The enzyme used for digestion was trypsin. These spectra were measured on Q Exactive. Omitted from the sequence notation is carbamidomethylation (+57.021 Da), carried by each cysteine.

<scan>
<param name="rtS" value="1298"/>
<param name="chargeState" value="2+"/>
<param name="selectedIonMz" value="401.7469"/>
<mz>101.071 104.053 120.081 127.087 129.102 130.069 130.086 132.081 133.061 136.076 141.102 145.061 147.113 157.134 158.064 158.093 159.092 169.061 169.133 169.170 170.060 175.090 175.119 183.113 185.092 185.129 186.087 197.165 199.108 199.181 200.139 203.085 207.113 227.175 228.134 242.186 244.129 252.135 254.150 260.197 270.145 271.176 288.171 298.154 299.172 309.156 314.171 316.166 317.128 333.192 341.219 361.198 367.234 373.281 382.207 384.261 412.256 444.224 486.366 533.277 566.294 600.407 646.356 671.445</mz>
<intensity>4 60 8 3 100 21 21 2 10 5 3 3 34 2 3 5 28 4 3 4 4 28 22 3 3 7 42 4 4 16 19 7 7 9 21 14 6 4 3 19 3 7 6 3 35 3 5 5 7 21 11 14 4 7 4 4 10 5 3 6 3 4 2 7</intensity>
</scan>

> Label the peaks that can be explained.
- y1 +K, 147.113
- y2 +I, 260.197
- y3 +I, 373.281
- y4 +I, 486.366
- y5 +N, 600.407
- y6 +A, 671.445
- b2 +MA, 203.085
- b3 +N, 317.128
- y1-H2O, 129.102
- y1-NH3, 130.086
- y2-H2O, 242.186
- a2, 175.090
- internal ANI, 299.172
- internal NII, 341.219
- internal ANII, 412.256
- imm(M), 104.053

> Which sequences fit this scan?
MANIIIK
Chance of being right: 99%
Alternative assignments: none

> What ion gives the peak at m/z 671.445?
It is y6 at m/z 671.445: the last 6 residues (ANIIIK), charge 1+.

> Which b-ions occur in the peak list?
b2 and b3.

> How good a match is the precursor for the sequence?
+1.2 ppm, based on a calculated m/z of 401.7464.

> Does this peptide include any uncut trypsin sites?
No.